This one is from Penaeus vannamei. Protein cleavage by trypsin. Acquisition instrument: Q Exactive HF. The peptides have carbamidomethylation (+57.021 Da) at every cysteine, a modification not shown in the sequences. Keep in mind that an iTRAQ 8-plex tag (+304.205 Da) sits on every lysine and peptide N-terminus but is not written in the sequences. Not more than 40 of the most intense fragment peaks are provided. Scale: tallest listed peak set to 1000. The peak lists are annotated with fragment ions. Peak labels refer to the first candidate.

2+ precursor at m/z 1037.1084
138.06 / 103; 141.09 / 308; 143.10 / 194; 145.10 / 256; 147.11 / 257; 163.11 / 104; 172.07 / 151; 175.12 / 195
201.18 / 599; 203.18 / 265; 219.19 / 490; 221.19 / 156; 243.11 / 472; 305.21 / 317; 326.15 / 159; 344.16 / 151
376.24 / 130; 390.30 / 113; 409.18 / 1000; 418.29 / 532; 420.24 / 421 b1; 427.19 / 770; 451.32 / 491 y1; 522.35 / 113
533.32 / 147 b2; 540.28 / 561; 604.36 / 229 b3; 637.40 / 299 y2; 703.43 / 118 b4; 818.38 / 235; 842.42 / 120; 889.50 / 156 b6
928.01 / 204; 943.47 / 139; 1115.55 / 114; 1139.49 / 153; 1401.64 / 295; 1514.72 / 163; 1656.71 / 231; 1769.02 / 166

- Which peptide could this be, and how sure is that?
  DLAVADKDWK
Estimated probability: 99%

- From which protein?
  UDP-glucose 4-epimerase (C7M84_025532, A0A423TXY9), residues 216 to 225.